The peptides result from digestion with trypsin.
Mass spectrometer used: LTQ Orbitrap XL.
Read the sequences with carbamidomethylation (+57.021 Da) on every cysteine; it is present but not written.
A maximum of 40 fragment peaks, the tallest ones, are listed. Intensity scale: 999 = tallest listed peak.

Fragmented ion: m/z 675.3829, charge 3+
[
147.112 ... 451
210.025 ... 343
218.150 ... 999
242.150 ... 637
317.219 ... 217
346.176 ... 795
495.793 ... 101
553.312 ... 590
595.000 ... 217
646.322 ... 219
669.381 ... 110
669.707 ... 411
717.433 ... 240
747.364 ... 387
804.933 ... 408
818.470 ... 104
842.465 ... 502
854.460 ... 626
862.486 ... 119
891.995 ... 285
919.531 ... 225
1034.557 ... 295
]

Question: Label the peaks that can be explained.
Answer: 147.112 (y(1) +K) | 218.150 (y(2) +A) | 317.219 (y(3) +V) | 717.433 (y(7)) | 818.470 (y(8) +T) | 919.531 (y(9) +T) | 1034.557 (y(10) +D) | 842.465 (y(15)++) | 891.995 (y(16)++ +V) | 595.000 (y(16)+++) | 242.150 (b(3) +AGI) | 862.486 (b(8)) | 495.793 (b(9)++ +K) | 553.312 (b(10)++ +D) | 804.933 (b(15)++) | 854.460 (b(16)++ +V) | 669.381 (precursor-H2O+++) | 669.707 (precursor-NH3+++)

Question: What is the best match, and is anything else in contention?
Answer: AGIVHRLDKDTTGLMVVAK
ID confidence: firm
Runners-up: none in contention